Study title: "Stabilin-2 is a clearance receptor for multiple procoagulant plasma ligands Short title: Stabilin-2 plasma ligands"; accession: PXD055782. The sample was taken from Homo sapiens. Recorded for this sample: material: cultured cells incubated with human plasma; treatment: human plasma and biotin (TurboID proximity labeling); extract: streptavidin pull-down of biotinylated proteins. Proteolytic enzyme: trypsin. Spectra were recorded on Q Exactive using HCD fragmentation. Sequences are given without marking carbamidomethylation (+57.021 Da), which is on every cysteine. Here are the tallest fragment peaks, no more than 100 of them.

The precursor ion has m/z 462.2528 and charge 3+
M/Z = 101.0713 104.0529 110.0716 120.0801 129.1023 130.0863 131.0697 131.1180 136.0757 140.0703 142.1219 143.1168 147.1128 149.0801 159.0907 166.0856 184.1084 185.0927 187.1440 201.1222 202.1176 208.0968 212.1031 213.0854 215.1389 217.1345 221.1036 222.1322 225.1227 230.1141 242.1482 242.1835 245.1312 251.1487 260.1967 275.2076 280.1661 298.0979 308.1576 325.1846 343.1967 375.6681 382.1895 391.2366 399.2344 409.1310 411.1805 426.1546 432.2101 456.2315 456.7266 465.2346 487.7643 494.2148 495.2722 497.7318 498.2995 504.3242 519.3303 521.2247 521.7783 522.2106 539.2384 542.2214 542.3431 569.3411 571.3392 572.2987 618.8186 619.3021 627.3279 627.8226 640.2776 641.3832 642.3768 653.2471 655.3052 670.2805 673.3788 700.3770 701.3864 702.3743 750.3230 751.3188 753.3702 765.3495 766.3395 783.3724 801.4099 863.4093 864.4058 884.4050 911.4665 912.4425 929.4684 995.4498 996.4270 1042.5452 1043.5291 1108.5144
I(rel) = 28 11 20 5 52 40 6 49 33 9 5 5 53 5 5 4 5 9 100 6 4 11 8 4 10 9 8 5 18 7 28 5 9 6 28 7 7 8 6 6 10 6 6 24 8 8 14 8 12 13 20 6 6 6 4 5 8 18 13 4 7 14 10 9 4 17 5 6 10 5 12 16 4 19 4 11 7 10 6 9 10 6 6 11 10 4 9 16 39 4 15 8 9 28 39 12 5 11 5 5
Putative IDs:
  IQTIQCHLMLK, near certain, 99%
Modified residues: only the fixed ones
Chemical formula: C60H105N17O16S2
Theoretical neutral mass: 1383.7367 Da
Precursor mass error: -0.1 ppm
Matched intensity: 49%
Species: Homo sapiens
Precursor neutral mass: 1383.737 Da
Residues the ladder does not order: I1-Q2
Identified fragments: 101.0713 (immonium Q), 104.0529 (immonium M), 110.0716 (immonium H), 129.1023 (y1-H2O+), 130.0863 (y1-NH3+), 147.1128 (y1+), 225.1227 (b2-NH3+), 242.1482 (b2+), 242.1835 (y2-H2O+), 260.1967 (y2+), 325.1846 (b3-H2O+), 343.1967 (b3+), 382.1895 (internal-HLM), 391.2366 (y3+), 411.1805 (internal-CHL), 426.1546 (internal-QCH), 432.2101 (b7-H2O++), 456.7266 (y7-NH3++), 465.2346 (y7++), 495.2722 (internal-HLML), 504.3242 (y4+), 521.7783 (y8++), 539.2384 (internal-IQCH), 542.2214 (internal-CHLM), 572.2987 (y9++), 627.3279 (y10-H2O++), 627.8226 (y10-NH3++), 641.3832 (y5+), 801.4099 (y6+), 863.4093 (b7-H2O+), 864.4058 (b7-NH3+), 912.4425 (y7-NH3+), 929.4684 (y7+), 1042.5452 (y8+), 1108.5144 (b9-NH3+)